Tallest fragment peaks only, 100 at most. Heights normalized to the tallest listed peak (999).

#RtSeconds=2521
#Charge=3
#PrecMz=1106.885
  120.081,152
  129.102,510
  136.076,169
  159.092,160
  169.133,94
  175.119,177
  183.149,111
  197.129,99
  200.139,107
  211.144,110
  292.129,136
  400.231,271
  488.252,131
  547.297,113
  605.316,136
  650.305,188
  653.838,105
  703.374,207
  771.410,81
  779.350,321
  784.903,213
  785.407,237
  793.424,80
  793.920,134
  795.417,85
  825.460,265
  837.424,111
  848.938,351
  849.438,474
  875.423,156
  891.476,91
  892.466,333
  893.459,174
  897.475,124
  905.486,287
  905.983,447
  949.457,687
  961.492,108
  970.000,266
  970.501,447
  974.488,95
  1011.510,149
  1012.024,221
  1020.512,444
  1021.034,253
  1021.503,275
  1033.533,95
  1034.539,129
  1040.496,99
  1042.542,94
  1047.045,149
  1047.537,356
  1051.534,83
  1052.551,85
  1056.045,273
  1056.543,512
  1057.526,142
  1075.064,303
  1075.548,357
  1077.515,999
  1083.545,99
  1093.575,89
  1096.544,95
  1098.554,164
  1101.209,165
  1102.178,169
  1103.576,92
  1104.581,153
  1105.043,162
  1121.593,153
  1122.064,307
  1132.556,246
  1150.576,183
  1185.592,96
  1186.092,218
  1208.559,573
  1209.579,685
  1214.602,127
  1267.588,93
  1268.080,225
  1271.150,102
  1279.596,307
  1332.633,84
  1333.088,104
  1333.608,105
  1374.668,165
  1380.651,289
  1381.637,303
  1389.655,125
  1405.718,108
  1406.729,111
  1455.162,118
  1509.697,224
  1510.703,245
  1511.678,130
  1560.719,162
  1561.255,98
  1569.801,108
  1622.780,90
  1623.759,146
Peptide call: KTLNPRDPESAPVYQLETAMGAGIECFPGAR
Match confidence: 99%
Formula: C144H228N40O46S2 | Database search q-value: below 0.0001 | Species: Akkermansia muciniphila | Neutral mass: 3317.633 Da | Stretches of unproven order: K1-D7, P8-A11, G21-A22, G23-I24, P28-A30
Peak annotations: 120.081 imm. F | 136.076 imm. Y | 169.133 internal PV-CO | 175.119 y1 | 197.129 internal PV | 292.129 internal YQ | 400.231 y4 | 488.252 internal PVYQ | 547.297 y5 | 605.316 b11++ | 650.305 y6 | 653.838 b12++ | 703.374 b13++ | 779.350 y7 | 784.903 b14++ | 785.407 b14++ iso1 | 825.460 b7 | 848.938 b15++ | 849.438 b15++ iso1 | 875.423 y8-NH3 | 905.486 b16++ | 905.983 b16++ iso1 | 949.457 y9 | 961.492 b17-NH3++ | 970.000 b17++ | 970.501 b17++ iso1 | 1011.510 b18-H2O++ | 1012.024 b18-NH3++ | 1033.533 b9-H2O | 1034.539 b9-NH3 | 1047.045 b19-H2O++ | 1047.537 b19-NH3++ | 1056.045 b19++ | 1056.543 b19++ iso1 | 1077.515 y11 | 1101.209 parent-NH3+++ | 1185.592 b22++ | 1186.092 b22++ iso1 | 1208.559 y12 | 1279.596 y13 | 1380.651 y14 | 1509.697 y15 | 1510.703 y15 iso1 | 1622.780 y16

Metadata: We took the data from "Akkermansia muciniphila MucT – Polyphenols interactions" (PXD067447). The sample comes from Akkermansia muciniphila ATCC BAA-835. Experimental condition: strain: MucT (ATCC BAA-835); material: cells; medium: basal medium; treatment: vehicle control; time: 21 h. The sample was digested using trypsin. MS2 spectra: HCD, acquired on Orbitrap Exploris 480.